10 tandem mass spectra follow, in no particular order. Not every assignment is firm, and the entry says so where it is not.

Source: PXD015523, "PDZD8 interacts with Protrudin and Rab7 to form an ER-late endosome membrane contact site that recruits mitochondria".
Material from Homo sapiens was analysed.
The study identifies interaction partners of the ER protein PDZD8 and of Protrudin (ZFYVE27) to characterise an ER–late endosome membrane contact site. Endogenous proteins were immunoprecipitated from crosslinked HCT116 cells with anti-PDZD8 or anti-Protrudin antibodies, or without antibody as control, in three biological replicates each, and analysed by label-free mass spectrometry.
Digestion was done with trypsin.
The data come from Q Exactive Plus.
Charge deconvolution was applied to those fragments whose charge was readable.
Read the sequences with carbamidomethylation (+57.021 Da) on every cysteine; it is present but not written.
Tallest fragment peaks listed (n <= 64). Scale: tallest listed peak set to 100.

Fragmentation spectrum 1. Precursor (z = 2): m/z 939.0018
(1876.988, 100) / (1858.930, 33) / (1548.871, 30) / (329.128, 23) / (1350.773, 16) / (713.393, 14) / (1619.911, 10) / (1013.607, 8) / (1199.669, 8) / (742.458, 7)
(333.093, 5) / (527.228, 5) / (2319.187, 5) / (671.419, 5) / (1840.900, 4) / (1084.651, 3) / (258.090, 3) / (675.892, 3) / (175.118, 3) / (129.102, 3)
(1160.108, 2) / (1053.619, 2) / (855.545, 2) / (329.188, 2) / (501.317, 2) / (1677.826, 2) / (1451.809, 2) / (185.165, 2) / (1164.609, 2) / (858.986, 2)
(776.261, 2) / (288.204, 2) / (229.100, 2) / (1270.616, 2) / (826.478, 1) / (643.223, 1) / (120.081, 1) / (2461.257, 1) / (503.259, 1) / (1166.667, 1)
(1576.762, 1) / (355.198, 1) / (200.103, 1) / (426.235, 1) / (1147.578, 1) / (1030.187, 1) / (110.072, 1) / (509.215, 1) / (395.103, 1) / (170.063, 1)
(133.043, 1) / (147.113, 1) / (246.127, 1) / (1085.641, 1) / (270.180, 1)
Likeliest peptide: CPAPTPSLLNIPLSSPGR, near certain, 99%
Molecular formula: C82H137N23O25S
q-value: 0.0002
Fragment annotation:
1876.988 prec
1548.871 y15
329.128 b3
1350.773 y13
713.393 y7
1619.911 y16
527.228 b5
258.090 b2
675.892 y13²⁺
175.118 y1
1451.809 y14
1164.609 b11
858.986 y17²⁺
826.478 y8
503.259 y5
1147.578 b11-NH3
509.215 b5-H2O
133.043 a1

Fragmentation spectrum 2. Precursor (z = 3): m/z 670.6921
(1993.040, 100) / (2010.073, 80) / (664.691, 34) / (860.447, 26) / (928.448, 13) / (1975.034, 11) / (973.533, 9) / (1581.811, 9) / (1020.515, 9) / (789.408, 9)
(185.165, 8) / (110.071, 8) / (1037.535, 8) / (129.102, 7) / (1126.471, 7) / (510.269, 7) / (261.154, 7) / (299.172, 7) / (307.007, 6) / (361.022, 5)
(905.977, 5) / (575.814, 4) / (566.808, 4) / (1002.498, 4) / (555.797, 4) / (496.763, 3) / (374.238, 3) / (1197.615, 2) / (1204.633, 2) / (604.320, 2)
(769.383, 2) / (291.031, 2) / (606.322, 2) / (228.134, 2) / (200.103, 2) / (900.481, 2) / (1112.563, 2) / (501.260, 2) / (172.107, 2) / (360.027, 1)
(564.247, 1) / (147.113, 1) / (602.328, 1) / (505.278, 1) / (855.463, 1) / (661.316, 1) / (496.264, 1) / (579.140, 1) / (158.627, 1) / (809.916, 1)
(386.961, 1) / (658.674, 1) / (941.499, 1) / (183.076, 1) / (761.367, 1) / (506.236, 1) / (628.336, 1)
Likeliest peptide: TGGDNKTLLHLGSSAPGKEK, very likely, 90%
Molecular formula: C85H144N26O30
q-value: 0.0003
Fragment annotation:
664.691 prec-H2O³⁺
860.447 y9
973.533 y10
1020.515 b10-NH3
110.071 imm(H)
1037.535 b10
129.102 y1-H2O
510.269 b10-H2O²⁺
575.814 b11²⁺
566.808 b11-H2O²⁺
555.797 y11²⁺
604.320 b12²⁺
769.383 b8-H2O
900.481 b9
147.113 y1

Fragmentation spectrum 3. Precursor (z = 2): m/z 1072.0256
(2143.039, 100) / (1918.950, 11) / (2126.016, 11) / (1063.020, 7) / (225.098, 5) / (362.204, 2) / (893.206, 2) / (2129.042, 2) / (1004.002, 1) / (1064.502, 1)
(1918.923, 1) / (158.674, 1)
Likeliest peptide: HSPAGSQALQTTAASELMSQK, toss-up, 60% / something else, toss-up, 40%
Fragment annotation:
2143.039 prec
1918.950 y19
1063.020 prec-H2O²⁺
225.098 b2
362.204 y3

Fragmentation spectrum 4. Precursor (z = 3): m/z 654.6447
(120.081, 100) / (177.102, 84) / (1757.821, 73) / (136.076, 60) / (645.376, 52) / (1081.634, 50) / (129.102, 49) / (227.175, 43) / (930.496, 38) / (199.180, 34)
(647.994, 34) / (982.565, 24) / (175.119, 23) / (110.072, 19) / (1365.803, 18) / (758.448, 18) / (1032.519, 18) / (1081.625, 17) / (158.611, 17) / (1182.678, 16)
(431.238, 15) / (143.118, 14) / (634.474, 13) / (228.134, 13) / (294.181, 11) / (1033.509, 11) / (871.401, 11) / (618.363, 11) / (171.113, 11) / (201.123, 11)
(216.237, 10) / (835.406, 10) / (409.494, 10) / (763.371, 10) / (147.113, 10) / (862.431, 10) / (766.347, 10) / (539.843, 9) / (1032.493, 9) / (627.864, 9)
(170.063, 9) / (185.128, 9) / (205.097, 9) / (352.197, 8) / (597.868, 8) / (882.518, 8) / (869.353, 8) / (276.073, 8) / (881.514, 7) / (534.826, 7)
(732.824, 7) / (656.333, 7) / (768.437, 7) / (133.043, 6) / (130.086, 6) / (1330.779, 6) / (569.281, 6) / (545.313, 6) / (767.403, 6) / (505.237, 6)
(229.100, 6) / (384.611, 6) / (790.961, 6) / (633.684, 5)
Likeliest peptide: GFNDKFCYGDITIHFK, near certain, 99%
Molecular formula: C91H128N22O25S
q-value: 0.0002
Fragment annotation:
120.081 imm(F)
177.102 a2
1757.821 y14
136.076 imm(Y)
645.376 y5
129.102 y1-H2O
930.496 y8
110.072 imm(H)
758.448 y6
431.238 y3
294.181 y2
147.113 y1
766.347 b13²⁺
205.097 b2
352.197 int(TIH)
869.353 b7
133.043 imm(C(cam))
130.086 y1-NH3
505.237 int(FNDK)

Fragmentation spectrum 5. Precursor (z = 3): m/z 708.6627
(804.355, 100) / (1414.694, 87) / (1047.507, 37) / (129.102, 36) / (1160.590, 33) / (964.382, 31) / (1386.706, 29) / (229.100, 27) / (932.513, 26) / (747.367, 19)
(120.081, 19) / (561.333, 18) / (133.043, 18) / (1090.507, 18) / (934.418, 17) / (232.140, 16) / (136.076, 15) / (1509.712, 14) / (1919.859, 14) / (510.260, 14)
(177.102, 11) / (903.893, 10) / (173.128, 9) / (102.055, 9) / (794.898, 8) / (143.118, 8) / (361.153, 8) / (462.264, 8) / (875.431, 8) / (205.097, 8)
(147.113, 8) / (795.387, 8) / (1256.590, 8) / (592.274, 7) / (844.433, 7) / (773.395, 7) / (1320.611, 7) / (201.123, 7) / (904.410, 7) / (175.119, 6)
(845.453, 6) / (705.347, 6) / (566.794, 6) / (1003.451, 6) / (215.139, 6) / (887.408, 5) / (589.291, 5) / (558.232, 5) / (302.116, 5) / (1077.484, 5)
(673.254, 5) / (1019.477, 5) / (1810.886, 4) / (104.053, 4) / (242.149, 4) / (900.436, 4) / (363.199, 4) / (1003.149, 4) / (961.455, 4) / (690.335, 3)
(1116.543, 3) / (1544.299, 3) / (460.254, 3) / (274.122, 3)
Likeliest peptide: GFLTERDDILCPDCGKDI, very likely, 90%
Molecular formula: C89H142N24O32S2
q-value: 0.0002
Fragment annotation:
804.355 y7
1047.507 b9
1160.590 b10
964.382 y8
120.081 imm(F)
133.043 imm(C(cam))
934.418 b8
1919.859 y16
177.102 a2
903.893 y15²⁺
102.055 imm(E)
205.097 b2
592.274 y5
1320.611 b11
558.232 int(PDCGK)
1077.484 y9
673.254 int(PDCGKD)

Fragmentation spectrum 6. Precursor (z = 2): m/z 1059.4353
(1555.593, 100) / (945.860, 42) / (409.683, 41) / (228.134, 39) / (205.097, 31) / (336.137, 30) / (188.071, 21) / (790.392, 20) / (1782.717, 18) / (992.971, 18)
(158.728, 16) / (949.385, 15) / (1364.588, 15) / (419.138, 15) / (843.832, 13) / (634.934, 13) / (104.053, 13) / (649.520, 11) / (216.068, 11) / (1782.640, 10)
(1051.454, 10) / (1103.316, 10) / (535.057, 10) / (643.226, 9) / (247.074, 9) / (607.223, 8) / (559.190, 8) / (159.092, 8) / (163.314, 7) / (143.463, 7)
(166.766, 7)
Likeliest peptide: LNPYKNDDTDSTSTDDMW, toss-up, 60% / something else, toss-up, 40%
Fragment annotation:
945.860 y16²⁺
228.134 b2
205.097 y1
336.137 y2
1782.717 b16
1364.588 b12
419.138 int(DTDS)
104.053 imm(M)
159.092 imm(W)

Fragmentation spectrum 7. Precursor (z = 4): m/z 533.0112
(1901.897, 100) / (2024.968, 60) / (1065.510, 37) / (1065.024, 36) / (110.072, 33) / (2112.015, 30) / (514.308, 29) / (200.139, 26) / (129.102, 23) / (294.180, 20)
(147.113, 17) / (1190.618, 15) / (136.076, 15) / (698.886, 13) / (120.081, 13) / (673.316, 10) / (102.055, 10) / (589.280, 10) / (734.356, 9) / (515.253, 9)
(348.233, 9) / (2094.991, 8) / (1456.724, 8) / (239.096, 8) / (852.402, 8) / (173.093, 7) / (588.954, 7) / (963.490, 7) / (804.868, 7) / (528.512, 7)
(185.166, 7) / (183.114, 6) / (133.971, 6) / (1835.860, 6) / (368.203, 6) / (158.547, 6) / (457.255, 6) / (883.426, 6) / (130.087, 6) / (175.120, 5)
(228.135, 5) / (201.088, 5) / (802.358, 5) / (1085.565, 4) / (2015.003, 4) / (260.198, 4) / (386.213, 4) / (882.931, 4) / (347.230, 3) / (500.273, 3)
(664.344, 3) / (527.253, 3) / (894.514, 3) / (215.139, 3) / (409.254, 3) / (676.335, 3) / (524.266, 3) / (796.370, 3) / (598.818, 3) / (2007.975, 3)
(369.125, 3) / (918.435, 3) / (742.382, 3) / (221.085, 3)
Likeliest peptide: NLHCALRPLDHESYEFK, near certain, 99%
Molecular formula: C94H141N27O28S
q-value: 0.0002
Fragment annotation:
1901.897 y15
1065.024 prec²⁺
110.072 imm(H)
200.139 a2
129.102 y1-H2O
294.180 y2
147.113 y1
1190.618 b10
136.076 imm(Y)
120.081 imm(F)
673.316 y5
102.055 imm(E)
515.253 b13³⁺
1456.724 b12
588.954 y14³⁺
528.512 prec-H2O⁴⁺
1835.860 b15
883.426 y14²⁺+i
130.087 y1-NH3
228.135 b2
802.358 y6
2015.003 y16
882.931 y14²⁺
664.344 b11²⁺
918.435 b15²⁺

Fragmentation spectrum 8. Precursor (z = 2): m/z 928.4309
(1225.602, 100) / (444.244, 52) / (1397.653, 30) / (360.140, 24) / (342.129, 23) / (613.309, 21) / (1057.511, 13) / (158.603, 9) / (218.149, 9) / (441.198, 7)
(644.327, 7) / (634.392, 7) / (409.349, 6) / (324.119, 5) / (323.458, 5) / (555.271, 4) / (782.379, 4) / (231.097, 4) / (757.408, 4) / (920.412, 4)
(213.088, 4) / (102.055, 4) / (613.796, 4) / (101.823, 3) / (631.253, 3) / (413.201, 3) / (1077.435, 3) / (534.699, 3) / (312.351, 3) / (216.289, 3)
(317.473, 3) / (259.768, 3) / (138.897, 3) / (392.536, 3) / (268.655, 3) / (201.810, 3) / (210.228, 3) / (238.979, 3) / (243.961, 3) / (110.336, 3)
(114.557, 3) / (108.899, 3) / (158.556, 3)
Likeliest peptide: ETEVGDPAGNELAEPEAK, near certain, 99%
Molecular formula: C77H122N20O33
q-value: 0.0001
Fragment annotation:
1225.602 y12
444.244 y4
1397.653 y14
360.140 b3
342.129 b3-H2O
613.309 y12²⁺
1057.511 y10
218.149 y2
441.198 b4-H2O
644.327 y6
555.271 y5-H2O
231.097 b2
757.408 y7
213.088 b2-H2O
102.055 a1
631.253 b6

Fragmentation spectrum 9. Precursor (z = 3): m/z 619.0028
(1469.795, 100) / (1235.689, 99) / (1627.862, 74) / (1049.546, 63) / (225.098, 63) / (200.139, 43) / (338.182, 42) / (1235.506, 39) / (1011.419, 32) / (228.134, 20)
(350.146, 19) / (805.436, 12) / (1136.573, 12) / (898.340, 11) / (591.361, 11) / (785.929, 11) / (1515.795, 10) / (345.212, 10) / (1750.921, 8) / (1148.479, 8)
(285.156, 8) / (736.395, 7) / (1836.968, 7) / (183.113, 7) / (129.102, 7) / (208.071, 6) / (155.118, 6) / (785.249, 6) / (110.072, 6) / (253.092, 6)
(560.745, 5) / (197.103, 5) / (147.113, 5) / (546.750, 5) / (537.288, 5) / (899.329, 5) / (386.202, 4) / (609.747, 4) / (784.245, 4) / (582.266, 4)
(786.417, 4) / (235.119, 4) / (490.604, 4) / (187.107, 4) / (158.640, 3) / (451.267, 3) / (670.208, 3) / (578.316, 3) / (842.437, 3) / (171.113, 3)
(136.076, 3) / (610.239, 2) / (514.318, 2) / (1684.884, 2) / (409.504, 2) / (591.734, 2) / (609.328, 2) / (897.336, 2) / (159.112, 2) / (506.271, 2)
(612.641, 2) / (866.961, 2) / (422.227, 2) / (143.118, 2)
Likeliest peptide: NLGTPTSSTPRPSITPTK, very likely, 90%
Molecular formula: C79H135N23O28
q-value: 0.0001
Fragment annotation:
1469.795 y14
1627.862 y16
200.139 a2
228.134 b2
805.436 y16-H2O²⁺
785.929 y15²⁺
345.212 y3
285.156 b3
129.102 y1-H2O
147.113 y1
386.202 b4

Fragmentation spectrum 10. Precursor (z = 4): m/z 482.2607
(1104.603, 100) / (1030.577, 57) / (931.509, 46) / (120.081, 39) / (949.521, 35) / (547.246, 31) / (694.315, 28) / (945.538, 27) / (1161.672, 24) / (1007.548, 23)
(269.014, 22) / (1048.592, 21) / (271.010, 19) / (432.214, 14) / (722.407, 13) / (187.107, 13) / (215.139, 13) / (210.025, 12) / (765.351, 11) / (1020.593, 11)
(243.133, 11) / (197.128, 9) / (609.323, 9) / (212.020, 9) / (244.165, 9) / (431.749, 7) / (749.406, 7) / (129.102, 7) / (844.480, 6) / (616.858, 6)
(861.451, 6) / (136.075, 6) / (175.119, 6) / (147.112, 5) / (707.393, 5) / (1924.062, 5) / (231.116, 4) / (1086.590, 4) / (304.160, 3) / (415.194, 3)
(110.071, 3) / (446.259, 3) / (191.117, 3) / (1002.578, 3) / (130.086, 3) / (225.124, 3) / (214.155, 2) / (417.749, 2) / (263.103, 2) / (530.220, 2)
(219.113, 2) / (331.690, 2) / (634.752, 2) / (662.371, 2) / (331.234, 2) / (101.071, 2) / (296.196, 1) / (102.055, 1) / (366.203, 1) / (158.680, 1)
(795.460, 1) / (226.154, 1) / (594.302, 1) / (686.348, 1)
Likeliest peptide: SARPLHSLSVLAFDQER, near certain, 99%
Molecular formula: C84H136N26O26
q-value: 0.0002
Fragment annotation:
1030.577 b10-H2O
931.509 b9-H2O
120.081 imm(F)
949.521 b9
547.246 y4
694.315 y5
1161.672 b11
1048.592 b10
432.214 y3
187.107 int(SV)
765.351 y6
1020.593 a10
431.749 b8²⁺
749.406 b7
844.480 b8-H2O
616.858 b12²⁺
175.119 y1
304.160 y2
415.194 y3-NH3
110.071 imm(H)
191.117 int(AF-CO)
263.103 int(FD)
530.220 y4-NH3
219.113 int(AF)
331.690 b6²⁺
662.371 b6
101.071 imm(Q)
102.055 imm(E)
366.203 b7-H2O²⁺